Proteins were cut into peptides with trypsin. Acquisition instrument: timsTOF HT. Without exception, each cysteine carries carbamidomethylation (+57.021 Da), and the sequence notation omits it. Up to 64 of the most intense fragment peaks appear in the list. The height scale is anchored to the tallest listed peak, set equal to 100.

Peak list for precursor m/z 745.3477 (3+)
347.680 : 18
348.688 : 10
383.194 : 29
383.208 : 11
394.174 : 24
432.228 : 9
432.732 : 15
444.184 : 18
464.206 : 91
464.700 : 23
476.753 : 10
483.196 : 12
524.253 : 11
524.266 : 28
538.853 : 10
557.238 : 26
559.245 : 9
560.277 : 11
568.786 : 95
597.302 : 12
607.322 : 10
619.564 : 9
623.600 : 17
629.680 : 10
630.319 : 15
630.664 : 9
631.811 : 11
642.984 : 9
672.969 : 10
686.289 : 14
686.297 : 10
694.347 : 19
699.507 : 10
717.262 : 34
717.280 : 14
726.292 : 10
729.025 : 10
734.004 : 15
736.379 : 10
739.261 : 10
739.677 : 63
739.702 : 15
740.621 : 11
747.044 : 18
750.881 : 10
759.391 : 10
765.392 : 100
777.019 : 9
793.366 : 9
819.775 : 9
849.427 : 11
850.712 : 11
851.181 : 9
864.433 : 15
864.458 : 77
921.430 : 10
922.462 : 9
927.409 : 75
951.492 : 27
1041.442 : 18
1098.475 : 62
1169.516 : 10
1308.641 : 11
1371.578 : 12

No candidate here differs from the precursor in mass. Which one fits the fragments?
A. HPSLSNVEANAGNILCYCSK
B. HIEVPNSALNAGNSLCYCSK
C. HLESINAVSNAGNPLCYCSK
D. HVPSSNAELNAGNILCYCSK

Answer: C
Match counts for b and y ions: 5 for A, 4 for B, 18 for C and 4 for D.

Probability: 99%
Peak assignments: b6^2+ at 347.68, b7^2+ at 383.19, y3 at 394.17, b8^2+ at 432.73, y7^2+ at 464.21, b10-18^2+ at 524.27, y4 at 557.24, b11-17^2+ at 560.28, b11^2+ at 568.79, b12^2+ at 597.30, b6 at 694.35, y5 at 717.26, precursor-17^3+ at 739.68, b15-17^2+ at 750.88, b15^2+ at 759.39, b7 at 765.39, b8 at 864.46, y7 at 927.41, b9 at 951.49, y8 at 1041.44, y9 at 1098.48, y10 at 1169.52